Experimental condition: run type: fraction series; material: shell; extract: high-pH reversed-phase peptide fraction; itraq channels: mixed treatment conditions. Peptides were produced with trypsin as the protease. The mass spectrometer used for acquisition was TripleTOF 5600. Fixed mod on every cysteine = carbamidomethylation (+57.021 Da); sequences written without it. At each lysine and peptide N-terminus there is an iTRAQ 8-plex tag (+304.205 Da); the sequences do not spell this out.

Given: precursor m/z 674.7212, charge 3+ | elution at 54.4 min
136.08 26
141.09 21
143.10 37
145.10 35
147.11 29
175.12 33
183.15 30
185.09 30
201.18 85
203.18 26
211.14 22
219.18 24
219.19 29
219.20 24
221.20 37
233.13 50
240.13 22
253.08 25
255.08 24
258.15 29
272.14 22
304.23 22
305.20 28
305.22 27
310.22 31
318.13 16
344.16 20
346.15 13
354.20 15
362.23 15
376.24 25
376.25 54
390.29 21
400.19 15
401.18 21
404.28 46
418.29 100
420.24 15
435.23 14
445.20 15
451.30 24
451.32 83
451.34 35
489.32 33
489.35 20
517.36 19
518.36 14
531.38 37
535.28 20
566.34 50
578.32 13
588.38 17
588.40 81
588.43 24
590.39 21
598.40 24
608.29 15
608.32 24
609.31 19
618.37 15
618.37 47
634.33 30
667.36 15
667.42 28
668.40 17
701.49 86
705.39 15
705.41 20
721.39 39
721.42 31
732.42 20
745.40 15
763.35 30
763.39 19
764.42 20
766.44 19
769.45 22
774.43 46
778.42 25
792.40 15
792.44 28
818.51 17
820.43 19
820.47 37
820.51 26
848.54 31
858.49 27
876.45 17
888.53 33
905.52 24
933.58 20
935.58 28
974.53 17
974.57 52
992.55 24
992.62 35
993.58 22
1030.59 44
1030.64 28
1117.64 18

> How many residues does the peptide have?
Length: 16 residues.

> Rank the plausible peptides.
- ALESSLSPIVIFATNR | high, 99%

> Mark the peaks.
b1 (376.25), b3 (618.37), b5-H2O (774.43), y9 (1030.59), y6 (721.39), y7 (820.47), y1 (175.12), b5 (792.44), b6 (905.52), y5 (608.32), b7 (992.55), y2-NH3 (272.14), a3 (590.39), b4 (705.41), y10 (1117.64), b7-H2O (974.53)